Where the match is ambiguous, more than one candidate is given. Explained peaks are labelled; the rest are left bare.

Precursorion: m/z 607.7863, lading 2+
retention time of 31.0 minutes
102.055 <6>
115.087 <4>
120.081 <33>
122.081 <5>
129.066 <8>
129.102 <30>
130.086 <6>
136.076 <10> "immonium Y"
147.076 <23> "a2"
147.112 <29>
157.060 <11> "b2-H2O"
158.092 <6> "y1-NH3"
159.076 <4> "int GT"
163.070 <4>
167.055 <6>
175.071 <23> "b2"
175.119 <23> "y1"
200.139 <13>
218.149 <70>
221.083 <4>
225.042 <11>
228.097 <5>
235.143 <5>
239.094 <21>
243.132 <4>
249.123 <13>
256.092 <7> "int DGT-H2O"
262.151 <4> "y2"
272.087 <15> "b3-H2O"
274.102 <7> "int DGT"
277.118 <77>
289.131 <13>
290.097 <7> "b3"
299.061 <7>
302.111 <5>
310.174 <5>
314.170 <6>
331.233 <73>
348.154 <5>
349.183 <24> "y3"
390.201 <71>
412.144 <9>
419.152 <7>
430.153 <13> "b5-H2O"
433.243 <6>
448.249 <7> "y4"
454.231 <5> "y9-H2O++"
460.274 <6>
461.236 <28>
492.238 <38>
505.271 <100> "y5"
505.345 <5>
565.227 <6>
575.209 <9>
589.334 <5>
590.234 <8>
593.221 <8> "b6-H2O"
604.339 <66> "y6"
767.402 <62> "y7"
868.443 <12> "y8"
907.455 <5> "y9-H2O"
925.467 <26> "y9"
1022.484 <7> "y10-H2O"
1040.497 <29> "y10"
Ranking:
- SSDGTYVGVSSR [high]
Modifications: none; Chemical formula: C49H79N15O21; Monoisotopic mass: 1213.5575 Da; Matched intensity: 43%; Bonds covered: 10 of 11; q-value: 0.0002; Source protein: Photosynthesis system II assembly factor Ycf48/Hcf136-like domain-containing protein (AXG93_2278s1110, A0A176WI58); Residues whose order the peaks leave open: none

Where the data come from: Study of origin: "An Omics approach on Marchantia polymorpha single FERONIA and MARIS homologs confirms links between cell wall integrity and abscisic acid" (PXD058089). Sampled organism(s): Marchantia polymorpha. Sample details: run type: fraction series; material: thallus with rhizoids; pooled conditions: Tak-1, Tak-2, Mpfer-1, Mpmri-1; extract: strong cation exchange fractionation; fraction: SCX fraction 6. The protease here was trypsin. The fragmentation method was HCD, and the measurements were made on Q Exactive Plus.